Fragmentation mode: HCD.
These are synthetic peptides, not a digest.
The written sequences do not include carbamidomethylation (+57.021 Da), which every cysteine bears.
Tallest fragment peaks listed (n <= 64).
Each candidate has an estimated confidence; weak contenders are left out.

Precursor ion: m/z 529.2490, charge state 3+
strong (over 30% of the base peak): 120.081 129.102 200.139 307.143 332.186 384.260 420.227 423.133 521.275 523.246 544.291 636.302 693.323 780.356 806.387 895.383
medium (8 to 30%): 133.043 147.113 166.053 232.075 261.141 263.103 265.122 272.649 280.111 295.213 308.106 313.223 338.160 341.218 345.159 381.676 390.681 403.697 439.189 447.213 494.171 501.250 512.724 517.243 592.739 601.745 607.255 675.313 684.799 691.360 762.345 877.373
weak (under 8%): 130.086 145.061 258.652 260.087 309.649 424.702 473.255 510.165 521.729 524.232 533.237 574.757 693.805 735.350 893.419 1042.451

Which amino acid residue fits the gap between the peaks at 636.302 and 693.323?
With a residue mass of 57.021, glycine (G) matches the gap of 57.021.

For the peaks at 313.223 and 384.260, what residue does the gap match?
The spacing comes out at 71.037. That corresponds to alanine (A), residue mass 71.037.

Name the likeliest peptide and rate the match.
AKLACFDSGDTICK
Estimated probability: 99%

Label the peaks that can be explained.
780.356 y7, 693.323 y6, 129.102 y1-H2O, 521.275 y4, 307.143 y2, 544.291 b5, 636.302 y5, 200.139 b2, 523.246 parent-H2O+++, 120.081 immonium F, 420.227 y3, 895.383 y8, 806.387 b7, 423.133 int(CFD), 384.260 b4, 390.681 y7++, 147.113 y1, 263.103 int(FD), 403.697 b7++, 601.745 y10++, 592.739 y10-H2O++, 447.213 b8++, 691.360 b6, 345.159 int(LAC), 313.223 b3, 338.160 y6-H2O++, 133.043 immonium C(cam), 877.373 y8-H2O, 261.141 y4++, 381.676 y7-H2O++, 762.345 y7-H2O, 232.075 int(AC), 272.649 b5++, 512.724 y9-H2O++, 675.313 y6-H2O, 280.111 int(CF-CO), 295.213 b3-H2O, 494.171 int(ACFD), 308.106 int(CF), 439.189 y8-H2O++, 684.799 y12-H2O++, 130.086 y1-NH3, 521.729 y9++, 510.165 int(CFDS), 145.061 int(SG), 1042.451 y9, 693.805 y12++, 260.087 int(DSG), 473.255 int(KLAC), 893.419 b8, 524.232 b10-H2O++, 309.649 y5-H2O++, 533.237 b10++, 574.757 b11-H2O++

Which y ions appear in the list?
y1, y2, y3, y4, y5, y6, y7, y8, y9, y10 and y12.

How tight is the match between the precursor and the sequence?
Expected m/z 529.2498; deviation -1.5 ppm.

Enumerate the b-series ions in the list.
b2, b3, b4, b5, b6, b7, b8 and b10.